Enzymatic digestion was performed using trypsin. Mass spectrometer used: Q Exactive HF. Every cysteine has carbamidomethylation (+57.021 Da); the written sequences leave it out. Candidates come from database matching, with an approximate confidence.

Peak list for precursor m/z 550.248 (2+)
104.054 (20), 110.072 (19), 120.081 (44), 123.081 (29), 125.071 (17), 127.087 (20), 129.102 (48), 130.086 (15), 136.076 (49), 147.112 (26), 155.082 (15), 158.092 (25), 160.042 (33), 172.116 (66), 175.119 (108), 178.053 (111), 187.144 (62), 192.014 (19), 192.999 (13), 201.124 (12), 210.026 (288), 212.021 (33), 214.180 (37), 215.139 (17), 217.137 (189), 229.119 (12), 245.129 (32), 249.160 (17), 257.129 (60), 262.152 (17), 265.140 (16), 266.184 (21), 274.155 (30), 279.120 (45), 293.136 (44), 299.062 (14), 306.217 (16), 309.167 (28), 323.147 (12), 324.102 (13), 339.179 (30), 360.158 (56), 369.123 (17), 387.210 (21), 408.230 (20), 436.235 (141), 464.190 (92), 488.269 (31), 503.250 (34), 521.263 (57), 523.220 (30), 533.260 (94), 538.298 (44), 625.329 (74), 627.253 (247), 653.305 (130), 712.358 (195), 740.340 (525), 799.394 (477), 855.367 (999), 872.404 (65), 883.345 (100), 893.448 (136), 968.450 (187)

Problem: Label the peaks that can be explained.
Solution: y1 at 175.119; y3 at 464.190; y4 at 627.253; y5 at 740.340; y6 at 855.367; y7 at 968.450; b2 at 245.129; b3 at 360.158; y1-NH3 at 158.092; a2 at 217.137; int. LD-CO at 201.124; int. LD at 229.119; int. YC at 324.102; M immonium at 104.054; Y immonium at 136.076

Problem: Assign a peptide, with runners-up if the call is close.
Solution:
- MLDLYCER [confident, 99%]

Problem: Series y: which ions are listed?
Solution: y1, y3, y4, y5, y6 and y7.

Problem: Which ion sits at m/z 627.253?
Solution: Identity of m/z 627.253: y4 - the last 4 residues (YCER), charge 1+.

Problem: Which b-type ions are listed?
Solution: b2 and b3.